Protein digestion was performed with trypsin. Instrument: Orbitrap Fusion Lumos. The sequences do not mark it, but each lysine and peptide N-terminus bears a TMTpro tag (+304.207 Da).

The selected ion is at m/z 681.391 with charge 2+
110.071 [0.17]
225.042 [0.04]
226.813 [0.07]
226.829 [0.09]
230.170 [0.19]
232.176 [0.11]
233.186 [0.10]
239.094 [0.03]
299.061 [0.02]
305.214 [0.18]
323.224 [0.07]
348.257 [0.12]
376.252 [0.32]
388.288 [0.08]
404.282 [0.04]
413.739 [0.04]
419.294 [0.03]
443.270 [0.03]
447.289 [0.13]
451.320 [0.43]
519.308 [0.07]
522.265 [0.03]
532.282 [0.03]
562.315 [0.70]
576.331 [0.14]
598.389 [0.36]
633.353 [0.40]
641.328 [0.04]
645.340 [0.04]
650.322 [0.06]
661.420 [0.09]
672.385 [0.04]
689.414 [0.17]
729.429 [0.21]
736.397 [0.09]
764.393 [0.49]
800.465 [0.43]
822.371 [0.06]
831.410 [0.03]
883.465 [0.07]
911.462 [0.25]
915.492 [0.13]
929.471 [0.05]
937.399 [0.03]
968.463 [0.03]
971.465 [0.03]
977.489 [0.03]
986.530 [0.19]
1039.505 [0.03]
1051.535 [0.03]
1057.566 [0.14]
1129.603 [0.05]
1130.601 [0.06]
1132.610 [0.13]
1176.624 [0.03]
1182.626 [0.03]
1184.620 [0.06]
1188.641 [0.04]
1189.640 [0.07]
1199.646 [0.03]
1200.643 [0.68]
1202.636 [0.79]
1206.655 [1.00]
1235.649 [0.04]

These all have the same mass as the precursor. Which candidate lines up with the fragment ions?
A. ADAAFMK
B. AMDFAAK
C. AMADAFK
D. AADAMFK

Answer D: AADAMFK.

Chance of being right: 99%
Peaks accounted for:
m/z 305.214: tag ion
m/z 348.257: a1
m/z 376.252: b1
m/z 419.294: a2
m/z 447.289: b2
m/z 451.320: y1
m/z 562.315: b3
m/z 598.389: y2
m/z 633.353: b4
m/z 672.385: precursor-18(2+)
m/z 729.429: y3
m/z 736.397: a5
m/z 764.393: b5
m/z 800.465: y4
m/z 883.465: a6
m/z 911.462: b6
m/z 915.492: y5
m/z 986.530: y6